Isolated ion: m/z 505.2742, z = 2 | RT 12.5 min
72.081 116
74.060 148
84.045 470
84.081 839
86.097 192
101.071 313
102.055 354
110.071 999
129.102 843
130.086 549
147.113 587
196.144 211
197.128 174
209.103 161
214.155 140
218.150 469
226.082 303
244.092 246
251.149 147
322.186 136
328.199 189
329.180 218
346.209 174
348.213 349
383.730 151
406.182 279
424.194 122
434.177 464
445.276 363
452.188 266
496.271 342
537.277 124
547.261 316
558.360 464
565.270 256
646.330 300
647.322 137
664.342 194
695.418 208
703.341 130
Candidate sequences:
#1 ENAHLVQAK [99%]
Modifications: none | Monoisotopic mass: 1008.5352 Da | Share of listed intensity explained: 90% | Neutral mass: 1008.534 Da
Ion assignments: [(147.113, "y(1) +K"), (218.150, "y(2) +A"), (346.209, "y(3) +Q"), (445.276, "y(4) +V"), (558.360, "y(5) +L"), (695.418, "y(6) +H"), (348.213, "y(6)^2+"), (383.730, "y(7)^2+ +A"), (244.092, "b(2) +EN"), (452.188, "b(4) +AH"), (565.270, "b(5) +L"), (664.342, "b(6) +V"), (129.102, "y(1)-H2O"), (130.086, "y(1)-NH3"), (328.199, "y(3)-H2O"), (329.180, "y(3)-NH3"), (226.082, "b(2)-H2O"), (434.177, "b(4)-H2O"), (547.261, "b(5)-H2O"), (646.330, "b(6)-H2O"), (102.055, "a(1)"), (424.194, "a(4)"), (537.277, "a(5)"), (496.271, "parent-H2O^2+"), (209.103, "internal AH"), (251.149, "internal HL"), (322.186, "internal AHL"), (72.081, "Imm-V"), (84.045, "Imm-E-H2O"), (84.081, "Imm-K-NH3"), (86.097, "Imm-L/I"), (101.071, "Imm-Q"), (110.071, "Imm-H")]

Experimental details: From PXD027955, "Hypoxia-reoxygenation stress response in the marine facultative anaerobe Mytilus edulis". The analysed material came from Mytilus edulis. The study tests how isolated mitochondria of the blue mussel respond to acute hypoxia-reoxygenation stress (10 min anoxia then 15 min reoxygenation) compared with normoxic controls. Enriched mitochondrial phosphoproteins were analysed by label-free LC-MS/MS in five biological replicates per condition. Experimental condition: material: digestive gland mitochondria; extract: phosphoprotein enrichment; treatment: hypoxia-reoxygenation (10 min anoxia, 15 min reoxygenation). Proteins were subjected to digestion with trypsin. Instrument of acquisition: Q Exactive.